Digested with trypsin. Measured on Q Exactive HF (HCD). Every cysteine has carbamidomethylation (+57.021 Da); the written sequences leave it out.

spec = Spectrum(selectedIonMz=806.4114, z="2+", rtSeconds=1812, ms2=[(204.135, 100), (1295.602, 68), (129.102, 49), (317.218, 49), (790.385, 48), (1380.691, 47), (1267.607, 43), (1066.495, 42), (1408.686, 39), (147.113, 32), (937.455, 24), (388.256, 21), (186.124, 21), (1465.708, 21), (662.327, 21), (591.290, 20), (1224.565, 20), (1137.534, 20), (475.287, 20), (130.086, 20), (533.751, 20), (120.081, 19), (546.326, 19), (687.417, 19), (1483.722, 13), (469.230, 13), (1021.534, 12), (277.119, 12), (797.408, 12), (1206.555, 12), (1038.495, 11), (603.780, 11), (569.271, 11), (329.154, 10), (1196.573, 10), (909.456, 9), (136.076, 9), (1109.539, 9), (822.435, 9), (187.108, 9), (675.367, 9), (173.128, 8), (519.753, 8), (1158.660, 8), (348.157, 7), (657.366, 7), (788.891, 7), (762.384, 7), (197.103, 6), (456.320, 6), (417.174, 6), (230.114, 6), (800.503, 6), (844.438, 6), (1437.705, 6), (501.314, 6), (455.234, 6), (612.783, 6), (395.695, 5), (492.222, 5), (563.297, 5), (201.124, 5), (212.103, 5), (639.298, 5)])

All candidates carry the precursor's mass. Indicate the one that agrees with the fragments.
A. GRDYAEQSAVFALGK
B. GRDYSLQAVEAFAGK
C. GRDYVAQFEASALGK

Option C, GRDYVAQFEASALGK.

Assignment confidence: near certain, 99%
Assigned peaks: 120.081 F immonium, 129.102 y1-H2O, 130.086 y1-NH3, 136.076 Y immonium, 147.113 y1, 186.124 y2-H2O, 187.108 y2-NH3, 197.103 b2-NH3, 204.135 y2, 212.103 int ASA-H2O, 230.114 int ASA, 277.119 int FE, 317.218 y3, 329.154 b3, 348.157 int FEA, 388.256 y4, 395.695 b7 2+, 469.230 b8 2+, 475.287 y5, 492.222 b4, 533.751 b9 2+, 546.326 y6, 563.297 a5, 569.271 b10 2+, 591.290 b5, 603.780 b11-H2O 2+, 612.783 b11 2+, 639.298 b12-H2O 2+, 662.327 b6, 675.367 y7, 762.384 a7, 790.385 b7, 797.408 prec-H2O 2+, 822.435 y8, 909.456 a8, 937.455 b8, 1021.534 y10, 1038.495 a9, 1066.495 b9, 1109.539 a10, 1137.534 b10, 1196.573 a11, 1206.555 b11-H2O, 1224.565 b11, 1267.607 a12, 1295.602 b12, 1380.691 y13-H2O, 1408.686 b13, 1437.705 a14, 1465.708 b14